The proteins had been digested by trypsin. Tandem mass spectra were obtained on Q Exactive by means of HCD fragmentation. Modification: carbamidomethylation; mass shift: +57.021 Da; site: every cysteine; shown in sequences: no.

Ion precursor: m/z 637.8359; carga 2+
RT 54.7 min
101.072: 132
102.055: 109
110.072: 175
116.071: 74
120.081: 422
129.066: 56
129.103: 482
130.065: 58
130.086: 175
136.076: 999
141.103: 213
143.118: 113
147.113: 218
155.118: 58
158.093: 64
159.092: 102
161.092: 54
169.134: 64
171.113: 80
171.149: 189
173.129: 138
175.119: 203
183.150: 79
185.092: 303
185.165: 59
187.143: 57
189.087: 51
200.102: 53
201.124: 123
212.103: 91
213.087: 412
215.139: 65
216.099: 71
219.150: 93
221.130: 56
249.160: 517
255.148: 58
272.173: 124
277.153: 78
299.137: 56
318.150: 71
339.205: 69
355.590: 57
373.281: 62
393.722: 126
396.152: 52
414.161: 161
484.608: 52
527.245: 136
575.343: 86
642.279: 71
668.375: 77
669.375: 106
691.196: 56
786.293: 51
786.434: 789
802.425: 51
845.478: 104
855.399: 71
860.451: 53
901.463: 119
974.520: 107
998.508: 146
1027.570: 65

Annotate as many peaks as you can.
y1-H2O 129.103
y1-NH3 130.086
Imm-Y 136.076
y1 147.113
a2 249.160
b2 277.153
int. PNS 299.137
y3 373.281
y7²⁺ 393.722
int. DPNS 414.161
int. PNSDL 527.245
y5 575.343
y7 786.434
y8 901.463
y9 998.508

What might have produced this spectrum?
LYPDPNSDLLK, almost certain